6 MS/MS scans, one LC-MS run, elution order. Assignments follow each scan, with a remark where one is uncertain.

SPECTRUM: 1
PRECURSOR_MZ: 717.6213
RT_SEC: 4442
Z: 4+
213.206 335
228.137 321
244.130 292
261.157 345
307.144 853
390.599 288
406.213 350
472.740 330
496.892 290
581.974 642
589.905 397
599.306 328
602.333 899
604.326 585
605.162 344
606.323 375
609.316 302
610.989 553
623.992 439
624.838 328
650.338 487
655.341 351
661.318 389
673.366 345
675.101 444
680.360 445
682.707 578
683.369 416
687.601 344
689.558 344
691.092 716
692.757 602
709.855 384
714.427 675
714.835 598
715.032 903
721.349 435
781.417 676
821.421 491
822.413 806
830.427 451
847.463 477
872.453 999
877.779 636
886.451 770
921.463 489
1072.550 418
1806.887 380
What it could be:
  ANIRNMSVIAHVDHGKSTLTDSLVC[+57.0215]K via the M+1 peak | 0.90
Fragment matches:
872.453,b16²⁺
307.144,y2
822.413,y7
886.451,b8
581.974,b16³⁺
604.326,b11²⁺
610.989,b17³⁺
821.421,y15-H2O²⁺
830.427,y15²⁺
721.349,y6
606.323,y5
406.213,y3
228.137,b4²⁺

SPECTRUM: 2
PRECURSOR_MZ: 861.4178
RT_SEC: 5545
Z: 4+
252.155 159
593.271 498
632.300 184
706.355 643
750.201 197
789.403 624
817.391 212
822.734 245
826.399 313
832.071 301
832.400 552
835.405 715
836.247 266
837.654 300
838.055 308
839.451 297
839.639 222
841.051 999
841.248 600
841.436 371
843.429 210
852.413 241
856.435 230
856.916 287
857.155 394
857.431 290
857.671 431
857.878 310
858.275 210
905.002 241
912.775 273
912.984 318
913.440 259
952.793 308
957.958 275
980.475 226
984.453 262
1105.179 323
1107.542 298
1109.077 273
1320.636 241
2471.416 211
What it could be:
  KSEIEYYAMLAKTGVHHYSGNNIELGTAC[+57.0215]GK via the M+1 peak | 0.85
Fragment matches:
835.405,y8
706.355,y7
832.400,b22³⁺ isotope
593.271,y6
1105.179,y30³⁺
832.071,b22³⁺
1107.542,y21²⁺
856.916,precursor-NH3⁴⁺
912.775,b24³⁺
984.453,b8
913.440,b7
1320.636,y13
817.391,y8-H2O

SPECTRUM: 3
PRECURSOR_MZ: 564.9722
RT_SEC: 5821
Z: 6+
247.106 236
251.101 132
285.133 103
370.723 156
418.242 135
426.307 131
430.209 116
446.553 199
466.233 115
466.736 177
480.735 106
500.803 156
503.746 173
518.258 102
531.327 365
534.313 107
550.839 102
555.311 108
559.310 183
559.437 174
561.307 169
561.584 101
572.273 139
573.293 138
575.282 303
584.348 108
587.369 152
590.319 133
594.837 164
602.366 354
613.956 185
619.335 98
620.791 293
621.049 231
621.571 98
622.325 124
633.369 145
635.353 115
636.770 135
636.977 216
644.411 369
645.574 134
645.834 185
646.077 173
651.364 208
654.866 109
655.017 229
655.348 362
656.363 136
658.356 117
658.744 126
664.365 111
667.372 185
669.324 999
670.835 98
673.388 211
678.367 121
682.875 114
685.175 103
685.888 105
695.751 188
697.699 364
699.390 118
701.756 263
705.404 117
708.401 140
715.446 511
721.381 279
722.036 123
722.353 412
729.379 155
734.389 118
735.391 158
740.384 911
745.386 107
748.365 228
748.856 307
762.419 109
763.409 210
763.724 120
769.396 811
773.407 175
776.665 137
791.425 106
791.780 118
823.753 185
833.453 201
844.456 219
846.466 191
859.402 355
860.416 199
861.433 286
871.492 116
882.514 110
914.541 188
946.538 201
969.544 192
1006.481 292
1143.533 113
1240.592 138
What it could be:
  AFKALIAAQYSGAQVRVLSAPPHFHFGQTNR via the M+2 peak | 0.95
Fragment matches:
669.324,y11²⁺
740.384,y20³⁺
769.396,y21³⁺
715.446,b7
722.353,y6
644.411,b6
531.327,b5
697.699,y18³⁺
655.348,y17³⁺ isotope
859.402,y7
575.282,y5
620.791,y10²⁺
1006.481,y8
721.381,y19³⁺
655.017,y17³⁺
748.365,y13²⁺
446.553,y11³⁺
914.541,b9
823.753,y22³⁺
559.310,b16³⁺
503.746,y8²⁺
572.273,y9²⁺
1240.592,y10
418.242,b4
251.101,internal-YS
426.307,internal-KALI
430.209,y7²⁺
1143.533,y9
285.133,internal-HF
518.258,y4

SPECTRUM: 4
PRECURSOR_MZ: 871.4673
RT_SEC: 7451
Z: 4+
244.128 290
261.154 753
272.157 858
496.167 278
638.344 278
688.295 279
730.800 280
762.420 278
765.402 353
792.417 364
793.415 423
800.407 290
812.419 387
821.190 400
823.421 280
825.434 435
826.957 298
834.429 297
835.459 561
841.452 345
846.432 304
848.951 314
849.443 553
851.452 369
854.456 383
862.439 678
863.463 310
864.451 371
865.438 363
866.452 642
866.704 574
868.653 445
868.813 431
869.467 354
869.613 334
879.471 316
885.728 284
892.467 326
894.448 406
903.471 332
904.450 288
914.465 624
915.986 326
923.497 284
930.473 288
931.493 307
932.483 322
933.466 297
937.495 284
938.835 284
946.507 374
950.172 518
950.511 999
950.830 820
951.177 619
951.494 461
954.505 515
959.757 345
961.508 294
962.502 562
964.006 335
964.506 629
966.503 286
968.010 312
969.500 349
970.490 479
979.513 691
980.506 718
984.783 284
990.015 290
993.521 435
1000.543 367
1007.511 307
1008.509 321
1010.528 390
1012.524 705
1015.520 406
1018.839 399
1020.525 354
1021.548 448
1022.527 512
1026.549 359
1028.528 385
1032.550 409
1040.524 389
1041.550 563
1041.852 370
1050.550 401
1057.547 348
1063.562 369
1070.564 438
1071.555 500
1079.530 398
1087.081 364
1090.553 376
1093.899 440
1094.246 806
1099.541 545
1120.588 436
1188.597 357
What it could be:
  SLAMTKPDRQLIAQVMLYSQGFRTAEVLANK via the M+3 peak | 0.80
Fragment matches:
950.511,y25³⁺ isotope
272.157,b3
261.154,y2
1012.524,b27³⁺
979.513,b26³⁺
866.452,precursor-NH3⁴⁺
964.506,y17²⁺ isotope
914.465,y16²⁺
866.704,precursor-NH3⁴⁺ isotope
950.172,y25³⁺
1021.548,b18-H2O²⁺
1093.899,y29³⁺
1063.562,y19²⁺
1000.543,b9
792.417,y14²⁺
1026.549,y27³⁺
964.006,y17²⁺
892.467,b16²⁺
879.471,y23³⁺
848.951,y15²⁺
826.957,b15²⁺
244.128,y2-NH3

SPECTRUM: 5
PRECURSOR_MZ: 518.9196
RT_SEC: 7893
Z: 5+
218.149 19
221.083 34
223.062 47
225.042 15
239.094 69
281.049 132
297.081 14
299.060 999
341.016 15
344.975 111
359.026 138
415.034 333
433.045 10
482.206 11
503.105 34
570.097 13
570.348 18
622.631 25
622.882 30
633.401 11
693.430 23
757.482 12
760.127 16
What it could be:
  TPLHEIALSIKLLRLGGIGQFLAK via the M+2 peak | 0.60
Fragment matches:
693.430,y13²⁺
218.149,y2
757.482,y14²⁺
633.401,y18³⁺

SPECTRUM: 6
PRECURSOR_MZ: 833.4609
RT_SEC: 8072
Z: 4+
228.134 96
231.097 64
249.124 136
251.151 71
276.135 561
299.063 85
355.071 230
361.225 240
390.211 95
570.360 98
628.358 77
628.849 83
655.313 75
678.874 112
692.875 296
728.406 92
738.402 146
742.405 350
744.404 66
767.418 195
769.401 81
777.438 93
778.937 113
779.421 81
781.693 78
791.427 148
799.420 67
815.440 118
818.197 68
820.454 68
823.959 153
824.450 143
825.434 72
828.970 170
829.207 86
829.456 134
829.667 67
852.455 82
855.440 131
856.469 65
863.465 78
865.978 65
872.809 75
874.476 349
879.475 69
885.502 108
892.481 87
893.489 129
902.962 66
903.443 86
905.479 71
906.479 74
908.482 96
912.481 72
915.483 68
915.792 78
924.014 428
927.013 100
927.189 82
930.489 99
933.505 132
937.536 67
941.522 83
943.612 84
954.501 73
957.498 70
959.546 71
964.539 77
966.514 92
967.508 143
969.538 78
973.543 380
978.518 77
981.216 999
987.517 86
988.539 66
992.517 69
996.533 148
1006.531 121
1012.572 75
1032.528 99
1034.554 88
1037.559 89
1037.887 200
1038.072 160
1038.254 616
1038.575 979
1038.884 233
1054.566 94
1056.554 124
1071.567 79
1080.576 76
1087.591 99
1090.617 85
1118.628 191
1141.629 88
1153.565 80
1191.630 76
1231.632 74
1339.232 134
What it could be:
  AFGIPIRVYTHEVVTLWYRSPEVLLGSAR via the M+1 peak | 0.90
Fragment matches:
981.216,y25³⁺
1038.575,y18²⁺ isotope
276.135,b3
924.014,y16²⁺
973.543,y17²⁺
742.405,b13²⁺
874.476,y15²⁺
692.875,b12²⁺
767.418,y13²⁺
1118.628,b10
1038.072,y18²⁺
823.959,y14²⁺
829.456,b21³⁺
815.440,y14-NH3²⁺
390.211,y4
628.358,b11²⁺
964.539,y17-H2O²⁺
905.479,b23³⁺
915.483,y16-NH3²⁺
865.978,y15-NH3²⁺

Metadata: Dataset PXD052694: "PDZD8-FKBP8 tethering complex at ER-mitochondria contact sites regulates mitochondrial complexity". Species sampled: Mus musculus. The sample: strain: Neuro2a; material: cells; genotype: Pdzd8-V5-TurboID knock-in; treatment: biotin; dose: 50 µM; time: 30 min; medium: DMEM complete; extract: streptavidin-enriched biotinylated peptides. Protease for the digest: trypsin. Tandem mass spectra were obtained on Q Exactive.